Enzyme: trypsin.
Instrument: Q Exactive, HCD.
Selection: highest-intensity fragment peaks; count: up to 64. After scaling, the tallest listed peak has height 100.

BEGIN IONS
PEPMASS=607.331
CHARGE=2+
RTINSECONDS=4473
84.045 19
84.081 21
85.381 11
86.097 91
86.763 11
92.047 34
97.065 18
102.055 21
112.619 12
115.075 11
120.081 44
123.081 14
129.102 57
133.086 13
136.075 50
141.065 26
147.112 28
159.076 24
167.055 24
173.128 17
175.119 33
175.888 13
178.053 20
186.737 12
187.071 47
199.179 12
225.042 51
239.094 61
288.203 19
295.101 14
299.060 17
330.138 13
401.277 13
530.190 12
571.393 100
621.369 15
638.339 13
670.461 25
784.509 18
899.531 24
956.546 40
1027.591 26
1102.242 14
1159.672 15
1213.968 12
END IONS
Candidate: GEAGDNVGILLR
Confidence: high, 99%
Chemical formula: C51H88N16O18; Calculated monoisotopic mass: 1212.6463 Da; Share of listed intensity explained: 41%; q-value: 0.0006; Measured neutral mass: 1212.647 Da; Order not shown by the fragments: G1-E2, G8-L10
Ion assignments:
84.045  imm E-H2O
86.097  imm L/I
102.055  imm E
159.076  a2+
175.119  y1+
187.071  b2+
288.203  y2+
571.393  y5+
670.461  y6+
784.509  y7+
899.531  y8+
956.546  y9+
1027.591  y10+